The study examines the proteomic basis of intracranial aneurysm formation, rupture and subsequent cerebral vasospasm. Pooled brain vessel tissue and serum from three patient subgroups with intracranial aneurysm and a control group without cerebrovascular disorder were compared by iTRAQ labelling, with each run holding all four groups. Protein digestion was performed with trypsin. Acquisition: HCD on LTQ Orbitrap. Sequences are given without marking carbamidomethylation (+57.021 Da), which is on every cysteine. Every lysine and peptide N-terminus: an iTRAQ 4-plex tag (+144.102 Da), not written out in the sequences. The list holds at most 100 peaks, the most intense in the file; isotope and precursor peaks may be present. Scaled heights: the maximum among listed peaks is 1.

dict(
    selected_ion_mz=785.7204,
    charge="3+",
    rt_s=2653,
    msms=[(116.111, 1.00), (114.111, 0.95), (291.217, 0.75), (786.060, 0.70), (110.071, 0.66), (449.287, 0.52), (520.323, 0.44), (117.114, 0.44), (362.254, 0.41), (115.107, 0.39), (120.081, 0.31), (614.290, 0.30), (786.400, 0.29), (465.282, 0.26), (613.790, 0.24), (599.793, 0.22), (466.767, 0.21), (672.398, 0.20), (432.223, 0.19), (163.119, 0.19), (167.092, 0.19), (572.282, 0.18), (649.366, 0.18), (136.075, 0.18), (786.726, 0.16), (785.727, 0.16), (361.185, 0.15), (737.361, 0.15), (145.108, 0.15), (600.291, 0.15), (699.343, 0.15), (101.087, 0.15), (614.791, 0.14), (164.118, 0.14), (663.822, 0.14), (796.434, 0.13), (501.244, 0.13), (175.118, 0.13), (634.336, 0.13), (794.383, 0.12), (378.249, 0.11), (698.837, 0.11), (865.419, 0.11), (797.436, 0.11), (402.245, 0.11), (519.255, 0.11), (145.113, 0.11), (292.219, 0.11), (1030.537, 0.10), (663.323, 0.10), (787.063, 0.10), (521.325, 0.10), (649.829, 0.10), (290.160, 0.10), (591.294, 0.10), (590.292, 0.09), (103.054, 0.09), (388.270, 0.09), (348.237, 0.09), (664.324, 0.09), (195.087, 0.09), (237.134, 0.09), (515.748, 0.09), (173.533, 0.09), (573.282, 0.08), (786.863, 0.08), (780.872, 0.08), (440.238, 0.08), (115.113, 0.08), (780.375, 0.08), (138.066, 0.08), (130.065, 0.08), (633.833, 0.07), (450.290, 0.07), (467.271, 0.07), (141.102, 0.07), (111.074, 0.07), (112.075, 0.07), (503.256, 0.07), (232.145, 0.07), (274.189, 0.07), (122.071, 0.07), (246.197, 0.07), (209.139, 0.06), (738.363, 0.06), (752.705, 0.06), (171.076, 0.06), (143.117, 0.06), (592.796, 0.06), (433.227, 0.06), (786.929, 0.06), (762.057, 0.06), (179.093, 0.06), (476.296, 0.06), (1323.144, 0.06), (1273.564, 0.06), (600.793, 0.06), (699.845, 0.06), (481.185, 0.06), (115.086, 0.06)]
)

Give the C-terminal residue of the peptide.
Lysine, K.

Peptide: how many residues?
20 residues long.

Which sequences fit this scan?
SEASAFGASHHVAYFEASAK (near certain)

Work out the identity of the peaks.
291.217: y1
362.254: y2
449.287: y3
520.323: y4
649.366: y5
796.434: y6
1030.537: y8
633.833: y10²⁺
232.145: b1
361.185: b2
432.223: b3
519.255: b4
590.292: b5
737.361: b6
794.383: b7
865.419: b8
613.790: b11²⁺
663.323: b12²⁺
698.837: b13²⁺
780.375: b14²⁺
274.189: y1-NH3
501.244: b4-H2O
572.282: b5-H2O
785.727: precursor³⁺
209.139: internal HV-CO
237.134: internal HV
110.071: immonium H
120.081: immonium F
136.075: immonium Y
114.111: reporter ion
115.107: reporter ion
115.113: reporter ion
116.111: reporter ion
117.114: reporter ion
111.074: immonium H isotope
292.219: y1 isotope
433.227: b3 isotope
450.290: y3 isotope
521.325: y4 isotope
573.282: b5-H2O isotope
614.290: b11²⁺ isotope
614.791: b11²⁺ 2nd isotope
663.822: b12²⁺ isotope
664.324: b12²⁺ 2nd isotope
699.343: b13²⁺ isotope
699.845: b13²⁺ 2nd isotope
738.363: b6 isotope
780.872: b14²⁺ isotope
797.436: y6 isotope

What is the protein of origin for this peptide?
Ras-related protein R-Ras (RRAS, P10301), residues 155 to 174.

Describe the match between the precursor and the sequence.
That is an error of -6.0 ppm, since the calculated m/z is 785.7251.